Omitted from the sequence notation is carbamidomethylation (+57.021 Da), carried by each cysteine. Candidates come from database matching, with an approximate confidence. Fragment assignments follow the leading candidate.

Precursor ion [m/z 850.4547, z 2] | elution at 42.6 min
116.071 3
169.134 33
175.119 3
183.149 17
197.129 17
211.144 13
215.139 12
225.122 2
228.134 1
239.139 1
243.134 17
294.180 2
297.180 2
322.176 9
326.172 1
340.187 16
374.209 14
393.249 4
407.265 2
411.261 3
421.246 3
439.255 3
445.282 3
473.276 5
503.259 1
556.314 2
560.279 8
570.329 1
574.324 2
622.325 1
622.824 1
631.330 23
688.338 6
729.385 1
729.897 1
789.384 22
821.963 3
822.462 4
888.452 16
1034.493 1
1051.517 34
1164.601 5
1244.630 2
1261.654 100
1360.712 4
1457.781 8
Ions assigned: y1 +R 175.119, y4 +EAQ 503.259, y5 +G 560.279, y6 +Q 688.338, y7 +T 789.384, y8 +V 888.452, y9 +Y 1051.517, y10 +I 1164.601, y11 +P 1261.654, y11²⁺ 631.330, y12 +V 1360.712, y13 +P 1457.781, y13²⁺ 729.385, b2 +EL 243.134, b3 +P 340.187, b4 +V 439.255, y9-NH3 1034.493, y11-NH3 1244.630, y11-H2O²⁺ 622.325, b2-H2O 225.122, b3-H2O 322.176, b4-H2O 421.246, a2 215.139, a4 411.261, internal-PV-CO 169.134, internal-LP-CO 183.149, internal-PV 197.129, internal-LP 211.144, internal-PVP 294.180, internal-PIY 374.209, internal-LPVP 407.265, internal-VPIY 473.276, internal-PVPIY 570.329, internal-PIYVT 574.324, y11-H2O²⁺ iso1 622.824
Candidates, best first:
  ELPVPIYVTQGEAQR | 99%

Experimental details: Ions fragmented via HCD. The peptides are synthetic standards.